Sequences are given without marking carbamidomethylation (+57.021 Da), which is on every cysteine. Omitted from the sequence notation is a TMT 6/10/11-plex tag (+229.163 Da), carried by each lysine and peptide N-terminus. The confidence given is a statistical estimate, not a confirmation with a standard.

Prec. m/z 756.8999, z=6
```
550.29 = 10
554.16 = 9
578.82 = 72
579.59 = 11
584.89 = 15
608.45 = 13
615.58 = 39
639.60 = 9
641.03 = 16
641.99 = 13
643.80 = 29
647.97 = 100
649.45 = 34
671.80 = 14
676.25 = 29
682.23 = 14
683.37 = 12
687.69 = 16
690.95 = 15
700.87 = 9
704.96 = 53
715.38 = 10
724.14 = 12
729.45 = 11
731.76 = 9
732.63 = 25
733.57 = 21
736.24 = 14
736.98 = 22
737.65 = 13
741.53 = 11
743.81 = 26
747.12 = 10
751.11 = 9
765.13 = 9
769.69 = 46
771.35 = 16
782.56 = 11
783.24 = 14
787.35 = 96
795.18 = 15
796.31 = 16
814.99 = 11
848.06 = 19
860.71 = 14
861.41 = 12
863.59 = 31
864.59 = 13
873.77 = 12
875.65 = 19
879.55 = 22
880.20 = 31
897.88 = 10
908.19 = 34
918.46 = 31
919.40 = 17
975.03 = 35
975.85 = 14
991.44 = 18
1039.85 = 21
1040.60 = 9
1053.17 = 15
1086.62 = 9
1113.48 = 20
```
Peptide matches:
1) KPCPVQIVLAHEDDHNFELDEEALEQILLQEHIR (confidence 0.99)
Molecular formula: C195[13C]8H321N51[15N]2O62S | Error: +0.7 ppm | Share of listed intensity explained: 10% | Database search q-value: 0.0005 | Observed mass: 4535.356 Da
Interpreted peaks:
- 975.03: y16^2+
- 918.46: y15^2+
- 863.59: b18^3+
- 1039.85: y17^2+
- 682.23: y5
- 554.16: y4

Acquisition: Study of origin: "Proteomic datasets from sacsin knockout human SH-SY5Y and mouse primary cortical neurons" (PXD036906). Sample origin: Mus musculus. Protein digestion was performed with trypsin. For these spectra the fragmentation method was CID. Fragment m/z values are accurate only to about 0.5.